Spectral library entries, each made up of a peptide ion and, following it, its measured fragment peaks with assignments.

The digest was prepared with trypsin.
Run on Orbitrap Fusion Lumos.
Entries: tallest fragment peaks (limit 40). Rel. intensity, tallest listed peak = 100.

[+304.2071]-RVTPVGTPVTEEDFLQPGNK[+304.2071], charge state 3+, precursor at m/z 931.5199
	226.799:4
	226.811:25
	226.828:43
	226.842:5
	305.214:5 cleaved tag
	360.221:15 y4^2
	388.288:4
	451.319:14 y1
	508.312:5 b7^2
	565.362:6 y2
	606.375:8 b9^2
	622.383:17 y3
	656.896:8 b10^2
	671.283:4 internal PVTEED
	719.435:100 y4
	721.420:12 b11^2
	785.944:7 b12^2
	829.475:4
	830.468:10 y5-NH3
	834.448:4 b13-H2O^2
	842.952:6
	843.452:92 b13^2
	847.499:5 y5
	857.557:4 b5
	899.491:4
	902.989:15
	916.987:35 b14^2
	973.528:15 b15^2
	982.044:8
	987.627:6 a7
	1015.623:10 b7
	1037.557:18 b16^2
	1155.931:4
	1183.747:4 a9
	1211.739:7 b9
	1319.698:4
	1685.905:6 b13
	1918.022:4
	2074.128:4 b16
	2339.818:4
Probability correct: 0.99

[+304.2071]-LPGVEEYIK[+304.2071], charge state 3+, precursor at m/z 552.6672
	136.075:35 imm. Y
	226.814:10
	226.830:8
	230.170:5
	239.095:6
	241.082:5 internal EE-H2O
	249.159:6
	259.092:9 internal EE
	265.118:4
	299.061:5
	301.059:4
	305.214:8 cleaved tag
	336.223:4
	355.069:6
	383.192:7 internal PGVE
	388.287:4
	390.304:14 a1
	400.745:4
	417.295:4
	418.298:83 b1
	450.316:5
	451.319:100 y1
	512.234:6 internal PGVEE
	532.339:10
	564.404:50 y2
	572.315:3
	572.372:60 b3
	643.446:10 a4
	645.426:5
	670.437:3
	671.440:43 b4
	727.467:15 y3
	800.483:23 b5
	856.511:7 y4
	895.387:3
	896.392:4
	897.395:5
	901.532:3 a6
	929.524:33 b6
	1092.586:4 b7
Probability correct: 0.99

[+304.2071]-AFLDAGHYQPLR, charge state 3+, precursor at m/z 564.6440
	136.075:33 imm. Y
	200.103:14
	226.817:46
	227.102:22
	230.170:23
	305.214:30 cleaved tag
	376.250:18 b1
	385.255:14 y3
	388.288:25
	407.222:14 y6^2
	434.254:27
	448.229:15
	449.255:20
	451.320:100
	452.282:22
	455.750:17
	461.302:19
	523.317:28 b2
	562.313:15
	598.388:25
	665.357:21
	671.404:36
	675.399:17
	676.379:50 y5
	677.404:18
	680.391:15
	683.367:53
	685.418:18
	751.430:33 b4
	768.446:15
	796.450:16
	800.446:32
	879.489:22 b6
	897.500:16
	966.483:26
	967.478:39
	970.492:25
	971.494:29
	972.496:45
	973.497:54
Probability correct: 0.99

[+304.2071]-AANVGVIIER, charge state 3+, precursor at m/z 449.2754
	141.066:13
	159.076:26
	167.081:13
	175.119:14 y1
	187.071:25
	215.083:4
	223.062:6
	226.817:47
	226.833:13
	230.170:6
	251.158:14
	265.156:7
	286.677:6
	287.133:7 y2-NH3
	291.684:5
	305.213:11 cleaved tag
	316.113:14
	322.669:28
	343.015:11
	351.179:25
	359.064:8
	361.025:48
	363.023:45
	376.250:19 b1
	413.715:4
	417.245:23 y3
	431.087:12
	447.287:17 b2
	451.318:100
	530.328:30 y4
	560.329:5
	561.331:58 b3
	582.359:30
	629.398:9 y5
	686.416:33 y6
	700.392:5 b5-NH3
	711.401:16
	717.418:17 b5
	745.342:6
	1155.960:4
Probability correct: 0.99

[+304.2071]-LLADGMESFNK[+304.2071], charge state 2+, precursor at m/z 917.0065
	226.811:7
	226.827:31
	230.170:35
	305.214:45 cleaved tag
	388.288:15
	390.303:35 a1
	418.298:100 b1
	451.320:50 y1
	531.382:51 b2
	565.363:40 y2
	602.419:39 b3
	712.431:26 y3
	717.446:90 b4
	774.466:21 b5
	799.462:42 y4
	905.508:22 b6
	908.005:14 precursor-H2O^2
	908.495:13 precursor-NH3^2
	928.505:20 y5
	959.444:7
	1034.552:35 b7
	1059.548:8 y6
	1103.571:7 b8-H2O
	1116.566:77 y7
	1121.581:16 b8
	1231.595:20 y8
	1240.649:7 a9
	1250.641:8 b9-H2O
	1268.645:11 b9
	1302.634:27 y9
	1382.699:17 b10
	1383.683:10
	1415.717:31 y10
	1528.787:11
	1603.835:18
	1658.856:14
	1660.856:14
	1671.884:9
	1675.882:89
	1677.885:76
Probability correct: 0.99